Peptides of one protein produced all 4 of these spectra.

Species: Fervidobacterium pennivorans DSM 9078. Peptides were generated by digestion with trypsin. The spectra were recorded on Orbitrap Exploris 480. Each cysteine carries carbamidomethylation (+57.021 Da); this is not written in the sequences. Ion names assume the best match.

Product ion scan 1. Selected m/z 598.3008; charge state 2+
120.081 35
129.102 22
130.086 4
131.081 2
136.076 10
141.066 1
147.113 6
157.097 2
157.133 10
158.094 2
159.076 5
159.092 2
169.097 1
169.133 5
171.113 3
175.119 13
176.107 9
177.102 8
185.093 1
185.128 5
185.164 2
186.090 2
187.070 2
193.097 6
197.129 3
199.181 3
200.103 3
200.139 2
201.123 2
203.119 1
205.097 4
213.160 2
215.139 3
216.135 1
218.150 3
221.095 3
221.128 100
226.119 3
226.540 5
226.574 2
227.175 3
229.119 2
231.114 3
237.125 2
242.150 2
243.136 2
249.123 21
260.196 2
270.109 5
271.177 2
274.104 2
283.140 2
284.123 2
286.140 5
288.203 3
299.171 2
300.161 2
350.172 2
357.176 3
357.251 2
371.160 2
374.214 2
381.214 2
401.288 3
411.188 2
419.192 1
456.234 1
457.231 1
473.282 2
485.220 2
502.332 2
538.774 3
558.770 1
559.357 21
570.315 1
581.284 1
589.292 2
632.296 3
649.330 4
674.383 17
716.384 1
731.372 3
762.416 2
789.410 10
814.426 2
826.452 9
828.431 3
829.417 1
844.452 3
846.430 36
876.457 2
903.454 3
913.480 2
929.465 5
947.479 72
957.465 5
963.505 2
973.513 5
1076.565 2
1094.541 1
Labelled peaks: 175.119 = y1 +R, 288.203 = y2 +L, 401.288 = y3 +I, 502.332 = y4 +T, 559.357 = y5 +G, 674.383 = y6 +D, 789.410 = y7 +D, 846.430 = y8 +G, 947.479 = y9 +T, 1094.541 = y10 +F, 249.123 = b2 +TF, 350.172 = b3 +T, 158.094 = y1-NH3, 271.177 = y2-NH3, 929.465 = y9-H2O, 538.774 = y10-H2O^2+, 231.114 = b2-H2O, 221.128 = a2, 589.292 = precursor-H2O^2+, 131.081 = internal TG-CO, 141.066 = internal TG-H2O, 159.076 = internal TG, 197.129 = internal TI-H2O, 199.181 = internal IL-CO, 215.139 = internal TI, 227.175 = internal IL, 274.104 = internal TGD, 120.081 = Imm-F
Sequences that fit:
1) TFTGDDGTILR [firm, 99%]

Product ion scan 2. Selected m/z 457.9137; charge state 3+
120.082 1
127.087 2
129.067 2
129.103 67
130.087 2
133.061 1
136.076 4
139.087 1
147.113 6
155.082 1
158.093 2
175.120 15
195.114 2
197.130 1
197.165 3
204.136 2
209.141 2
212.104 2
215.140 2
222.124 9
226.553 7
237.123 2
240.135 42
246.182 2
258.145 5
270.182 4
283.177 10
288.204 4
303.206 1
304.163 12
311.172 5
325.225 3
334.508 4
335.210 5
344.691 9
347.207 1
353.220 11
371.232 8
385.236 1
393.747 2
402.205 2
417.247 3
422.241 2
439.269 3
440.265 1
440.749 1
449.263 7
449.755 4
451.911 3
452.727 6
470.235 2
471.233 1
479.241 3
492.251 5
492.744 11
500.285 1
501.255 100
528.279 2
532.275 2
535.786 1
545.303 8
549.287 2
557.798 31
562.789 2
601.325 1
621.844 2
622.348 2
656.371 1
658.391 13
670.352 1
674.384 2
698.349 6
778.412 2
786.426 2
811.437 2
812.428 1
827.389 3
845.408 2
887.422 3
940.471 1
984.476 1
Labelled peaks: 175.120 = y1 +R, 304.163 = y2 +E, 532.275 = y4 +VE, 344.691 = y5^2+ +R, 402.205 = y6^2+ +D, 452.727 = y7^2+ +T, 501.255 = y8^2+ +P, 334.508 = y8^3+, 557.798 = y9^2+ +I, 621.844 = y10^2+ +K, 258.145 = b2 +EK, 371.232 = b3 +I, 158.093 = y1-NH3, 887.422 = y7-NH3, 984.476 = y8-NH3, 492.251 = y8-H2O^2+, 492.744 = y8-NH3^2+, 549.287 = y9-NH3^2+, 240.135 = b2-H2O, 353.220 = b3-H2O, 451.911 = precursor-H2O^3+, 470.235 = internal PTDR, 698.349 = internal PTDRVE, 622.348 = y10^2+ 13C
Sequences that fit:
1) EKIPTDRVEER [firm, 99%]

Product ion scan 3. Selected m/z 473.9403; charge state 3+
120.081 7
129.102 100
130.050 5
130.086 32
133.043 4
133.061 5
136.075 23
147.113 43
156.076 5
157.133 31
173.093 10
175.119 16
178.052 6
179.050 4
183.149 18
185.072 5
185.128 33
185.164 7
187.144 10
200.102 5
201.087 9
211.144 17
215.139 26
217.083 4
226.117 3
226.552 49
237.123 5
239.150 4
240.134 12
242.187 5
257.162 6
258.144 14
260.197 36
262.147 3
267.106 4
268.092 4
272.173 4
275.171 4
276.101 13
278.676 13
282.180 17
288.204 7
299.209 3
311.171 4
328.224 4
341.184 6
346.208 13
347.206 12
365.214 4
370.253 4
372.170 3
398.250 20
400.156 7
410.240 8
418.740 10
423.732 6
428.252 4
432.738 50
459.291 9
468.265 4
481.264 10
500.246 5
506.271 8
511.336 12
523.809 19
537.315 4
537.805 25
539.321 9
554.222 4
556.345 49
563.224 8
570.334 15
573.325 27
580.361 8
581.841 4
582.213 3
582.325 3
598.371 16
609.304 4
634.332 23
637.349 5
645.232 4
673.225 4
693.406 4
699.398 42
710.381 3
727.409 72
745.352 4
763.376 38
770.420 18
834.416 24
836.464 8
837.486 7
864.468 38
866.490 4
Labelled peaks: 147.113 = y1 +K, 275.171 = y2 +Q, 346.208 = y3 +A, 459.291 = y4 +L, 556.345 = y5 +P, 278.676 = y5^2+, 693.406 = y6 +H, 347.206 = y6^2+, 398.250 = b4, 511.336 = b5 +L, 598.371 = b6 +S, 727.409 = b7 +E, 864.468 = b8 +H, 432.738 = b8^2+, 481.264 = b9^2+ +P, 537.805 = b10^2+ +L, 573.325 = b11^2+ +A, 637.349 = b12^2+ +Q, 129.102 = y1-H2O, 130.086 = y1-NH3, 257.162 = y2-H2O, 258.144 = y2-NH3, 539.321 = y5-NH3, 580.361 = b6-H2O, 710.381 = b7-NH3, 423.732 = b8-H2O^2+, 370.253 = a4, 468.265 = precursor-NH3^3+, 282.180 = internal PLA, 410.240 = internal PLAQ
Sequences that fit:
1) RGAILSEHPLAQK [firm, 99%]

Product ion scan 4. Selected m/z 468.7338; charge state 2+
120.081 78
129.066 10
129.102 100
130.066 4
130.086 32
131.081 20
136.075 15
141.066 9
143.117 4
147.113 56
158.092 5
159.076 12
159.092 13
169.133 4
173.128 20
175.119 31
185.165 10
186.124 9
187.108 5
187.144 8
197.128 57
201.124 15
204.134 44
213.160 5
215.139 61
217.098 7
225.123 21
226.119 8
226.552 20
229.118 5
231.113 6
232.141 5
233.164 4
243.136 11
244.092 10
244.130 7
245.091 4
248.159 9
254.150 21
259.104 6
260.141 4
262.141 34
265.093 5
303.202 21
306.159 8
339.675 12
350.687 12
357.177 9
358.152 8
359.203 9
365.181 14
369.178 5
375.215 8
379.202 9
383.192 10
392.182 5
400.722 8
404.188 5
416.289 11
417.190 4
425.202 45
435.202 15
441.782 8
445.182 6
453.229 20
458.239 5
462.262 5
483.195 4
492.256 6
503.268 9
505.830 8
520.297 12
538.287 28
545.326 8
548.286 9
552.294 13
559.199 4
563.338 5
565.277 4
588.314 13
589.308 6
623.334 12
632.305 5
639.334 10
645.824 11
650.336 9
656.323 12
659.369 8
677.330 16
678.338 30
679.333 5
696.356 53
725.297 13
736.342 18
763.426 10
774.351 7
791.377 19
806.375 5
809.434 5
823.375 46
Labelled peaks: 147.113 = y1 +K, 248.159 = y2 +T, 379.202 = y3 +M, 565.277 = y4 +W, 679.333 = y5 +N, 736.342 = y6 +G, 823.375 = y7 +S, 201.124 = b2 +IS, 129.102 = y1-H2O, 130.086 = y1-NH3, 173.128 = a2, 159.092 = Imm-W
Sequences that fit:
1) ISGNWMTK [firm, 99%]
Probable second peptide in the scan: KMKDELNELVGK [z=3] - 204.134 = y2, 260.141 = b2, 303.202 = y3, 416.289 = y4, 545.326 = y5, 632.305 = b5, 659.369 = y6

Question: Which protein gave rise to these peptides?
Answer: L-asparaginase/GlutRNAGln amidotransferase subunit D (Ferpe_1903, H9UEK9).

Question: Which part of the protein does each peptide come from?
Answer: ISGNWMTK (2-9), EKIPTDRVEER (205-215), TFTGDDGTILR (221-231), RGAILSEHPLAQK (296-308).

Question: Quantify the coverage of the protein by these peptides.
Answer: 13%, that is 43 of 343 residues.